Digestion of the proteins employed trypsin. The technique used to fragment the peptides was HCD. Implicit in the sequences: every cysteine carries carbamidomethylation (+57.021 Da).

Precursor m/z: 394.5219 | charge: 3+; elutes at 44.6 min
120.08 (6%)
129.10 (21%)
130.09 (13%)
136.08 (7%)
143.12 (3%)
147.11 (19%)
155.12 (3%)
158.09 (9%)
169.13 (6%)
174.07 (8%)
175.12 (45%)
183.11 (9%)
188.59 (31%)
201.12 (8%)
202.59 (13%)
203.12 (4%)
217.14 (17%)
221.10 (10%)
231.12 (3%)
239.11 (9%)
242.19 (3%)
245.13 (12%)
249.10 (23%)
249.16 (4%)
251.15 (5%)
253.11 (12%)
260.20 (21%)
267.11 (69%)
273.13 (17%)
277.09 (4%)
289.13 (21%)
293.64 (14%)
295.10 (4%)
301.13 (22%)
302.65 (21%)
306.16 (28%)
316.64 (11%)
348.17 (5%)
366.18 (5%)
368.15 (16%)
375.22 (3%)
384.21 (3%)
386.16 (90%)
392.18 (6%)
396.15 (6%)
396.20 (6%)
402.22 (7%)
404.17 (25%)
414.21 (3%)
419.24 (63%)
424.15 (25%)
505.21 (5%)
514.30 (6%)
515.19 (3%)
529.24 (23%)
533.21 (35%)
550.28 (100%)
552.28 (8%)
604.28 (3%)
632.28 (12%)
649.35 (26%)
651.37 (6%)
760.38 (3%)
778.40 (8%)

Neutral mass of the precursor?
1180.544 Da. Working: subtract the proton mass 1.00728 from the m/z, then multiply by 3.

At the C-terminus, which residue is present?
R = arginine.

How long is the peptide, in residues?
Number of residues: 9.

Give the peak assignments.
[(175.12, "y1 +R"), (306.16, "y2 +M"), (419.24, "y3 +L"), (550.28, "y4 +M"), (649.35, "y5 +V"), (778.40, "y6 +Q(+0.98)"), (267.11, "b2 +HE"), (404.17, "b3 +H"), (202.59, "b3++"), (533.21, "b4 +Q(+0.98)"), (632.28, "b5 +V"), (316.64, "b5++"), (158.09, "y1-NH3"), (289.13, "y2-NH3"), (402.22, "y3-NH3"), (249.10, "b2-H2O"), (386.16, "b3-H2O"), (239.11, "a2"), (505.21, "a4"), (604.28, "a5"), (203.12, "int. VM-CO"), (217.14, "int. ML-CO"), (231.12, "int. VM"), (245.13, "int. ML"), (366.18, "int. HQ(+0.98)V"), (396.15, "int. EHQ(+0.98)")]

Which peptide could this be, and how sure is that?
HEHQ(+0.98)VMLMR - near certain

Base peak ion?
You are looking at y4 at m/z 550.28, which corresponds to the last 4 residues (MLMR), charge 1+.